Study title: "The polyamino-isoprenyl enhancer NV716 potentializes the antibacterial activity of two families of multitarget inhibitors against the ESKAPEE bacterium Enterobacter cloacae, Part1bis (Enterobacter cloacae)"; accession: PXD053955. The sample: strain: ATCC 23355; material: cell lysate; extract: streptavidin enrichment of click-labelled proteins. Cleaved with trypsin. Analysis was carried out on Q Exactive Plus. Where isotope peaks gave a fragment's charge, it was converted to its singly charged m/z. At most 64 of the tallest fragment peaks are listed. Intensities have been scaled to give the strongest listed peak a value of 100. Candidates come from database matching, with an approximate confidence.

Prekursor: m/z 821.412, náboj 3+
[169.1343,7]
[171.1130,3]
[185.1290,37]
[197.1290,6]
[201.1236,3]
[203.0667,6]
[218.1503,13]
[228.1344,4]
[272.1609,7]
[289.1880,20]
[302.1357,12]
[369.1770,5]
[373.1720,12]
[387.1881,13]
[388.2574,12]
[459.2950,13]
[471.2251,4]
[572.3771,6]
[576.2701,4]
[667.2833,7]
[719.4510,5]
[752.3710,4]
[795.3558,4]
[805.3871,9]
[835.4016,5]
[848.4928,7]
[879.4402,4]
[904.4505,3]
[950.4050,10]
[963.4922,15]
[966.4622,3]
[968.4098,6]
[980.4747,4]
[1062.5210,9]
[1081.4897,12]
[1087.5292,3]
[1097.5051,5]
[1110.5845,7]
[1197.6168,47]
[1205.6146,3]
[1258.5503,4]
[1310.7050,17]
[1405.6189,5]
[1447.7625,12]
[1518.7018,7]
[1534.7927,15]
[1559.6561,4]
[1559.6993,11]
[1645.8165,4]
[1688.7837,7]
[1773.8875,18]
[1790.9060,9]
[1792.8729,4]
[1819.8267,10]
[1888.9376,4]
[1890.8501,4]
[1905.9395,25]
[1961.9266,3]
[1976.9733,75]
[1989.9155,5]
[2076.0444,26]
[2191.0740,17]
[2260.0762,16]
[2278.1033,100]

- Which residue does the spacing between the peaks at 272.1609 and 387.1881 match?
  The gap amounts to 115.0272; the matching residue is aspartate (D) at residue mass 115.0269.

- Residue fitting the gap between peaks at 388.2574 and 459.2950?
  The gap is 71.0376, which matches alanine (A), residue mass 71.0371.

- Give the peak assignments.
  y2 +AK 218.15
y3 +A 289.19
y4 +V 388.26
y5 +A 459.30
y6 +L 572.38
y7 +F 719.45
y8 +E 848.49
y10 +FD 1110.58
y11 +S 1197.62
y12 +I 1310.71
y13 +H 1447.76
y14 +S 1534.79
y16 +QQ 1790.91
y17 +D 1905.94
y18 +A 1976.97
y19 +V 2076.04
y20 +D 2191.07
y21 +S 2278.10
b2 +AI 185.13
b3 +S 272.16
b4 +D 387.19
b17 1890.85
b20^2 +LAV 1087.53
y2-17 201.12
y15-17 1645.82
y16-17 1773.89
y18-17^2 980.47
y21-18 2260.08
b4-18 369.18
internal VA 171.11
internal SD 203.07
internal SDV 302.14
internal SDVA 373.17

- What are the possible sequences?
  AISDVADQQSHISFDEFLAVAAK, very strong, 99%

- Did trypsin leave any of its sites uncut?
  None.